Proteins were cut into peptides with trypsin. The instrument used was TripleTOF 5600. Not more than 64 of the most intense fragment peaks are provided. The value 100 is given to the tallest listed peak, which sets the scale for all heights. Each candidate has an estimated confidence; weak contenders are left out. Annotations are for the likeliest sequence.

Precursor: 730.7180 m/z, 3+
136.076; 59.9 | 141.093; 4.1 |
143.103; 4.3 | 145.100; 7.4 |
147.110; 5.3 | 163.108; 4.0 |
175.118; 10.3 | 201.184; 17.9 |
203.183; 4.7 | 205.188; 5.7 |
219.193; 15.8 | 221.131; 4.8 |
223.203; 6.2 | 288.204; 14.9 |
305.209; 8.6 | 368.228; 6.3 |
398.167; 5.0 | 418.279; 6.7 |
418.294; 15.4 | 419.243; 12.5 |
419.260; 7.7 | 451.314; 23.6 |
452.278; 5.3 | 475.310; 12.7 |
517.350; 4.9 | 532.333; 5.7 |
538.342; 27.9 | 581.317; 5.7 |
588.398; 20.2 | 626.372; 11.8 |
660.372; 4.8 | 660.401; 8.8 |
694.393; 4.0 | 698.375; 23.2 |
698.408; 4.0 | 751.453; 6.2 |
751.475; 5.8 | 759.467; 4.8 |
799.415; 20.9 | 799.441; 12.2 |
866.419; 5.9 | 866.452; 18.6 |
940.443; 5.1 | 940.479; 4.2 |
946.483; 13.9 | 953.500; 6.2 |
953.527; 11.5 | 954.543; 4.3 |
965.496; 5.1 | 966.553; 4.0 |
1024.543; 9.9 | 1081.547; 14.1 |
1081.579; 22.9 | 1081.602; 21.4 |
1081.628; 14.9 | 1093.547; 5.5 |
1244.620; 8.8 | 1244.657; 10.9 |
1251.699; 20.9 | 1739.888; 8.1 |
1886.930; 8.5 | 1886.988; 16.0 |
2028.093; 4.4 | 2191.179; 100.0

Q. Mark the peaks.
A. 136.076 = imm(Y), 305.209 = intact tag, 418.294 = b1, 451.314 = y1, 475.310 = b2, 538.342 = y2, 588.398 = b3, 698.375 = y3, 751.475 = b4, 799.441 = y4, 946.483 = y5, 953.527 = b6, 1024.543 = b7, 1081.579 = b8, 1244.657 = b9

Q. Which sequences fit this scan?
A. [iTRAQ8plex]-LGIYSDAGYFTC[Carbamidomethyl]SK[iTRAQ8plex]
Match confidence: very high
Next best: -

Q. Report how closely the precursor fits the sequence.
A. The expected m/z is 730.7169, making the error +1.5 ppm.

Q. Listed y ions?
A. y1, y2, y3, y4 and y5.

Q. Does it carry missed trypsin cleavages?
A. The peptide contains none.